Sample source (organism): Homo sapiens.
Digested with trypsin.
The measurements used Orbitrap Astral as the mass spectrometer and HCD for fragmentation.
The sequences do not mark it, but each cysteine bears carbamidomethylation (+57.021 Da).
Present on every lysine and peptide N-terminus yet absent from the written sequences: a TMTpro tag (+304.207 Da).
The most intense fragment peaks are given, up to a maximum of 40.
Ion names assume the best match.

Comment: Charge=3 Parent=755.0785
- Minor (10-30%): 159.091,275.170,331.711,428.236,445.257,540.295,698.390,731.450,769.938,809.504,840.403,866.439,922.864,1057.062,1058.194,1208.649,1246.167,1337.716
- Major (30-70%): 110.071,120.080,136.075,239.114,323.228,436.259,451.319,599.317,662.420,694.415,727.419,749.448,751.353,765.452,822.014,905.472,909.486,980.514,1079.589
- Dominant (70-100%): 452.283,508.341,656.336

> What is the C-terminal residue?
Residue: lysine (K).

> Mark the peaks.
508.341  y2
452.283  b1
662.420  b3
765.452  y4
694.415  y3
980.514  b6
1079.589  b7
120.080  immonium F
909.486  b5
136.075  immonium Y
749.448  b4
451.319  y1
159.091  immonium W
1337.716  y9-NH3
731.450  b4-H2O

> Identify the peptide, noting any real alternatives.
#1 FPLSCAVQQYAWGK (confidence 99%)

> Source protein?
Mannose-6-phosphate isomerase (MPI, P34949), residues 7 to 20.

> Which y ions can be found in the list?
y1, y2, y3 and y4.

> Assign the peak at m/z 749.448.
m/z 749.448, ion b4, the first 4 residues (FPLS), charge 1+.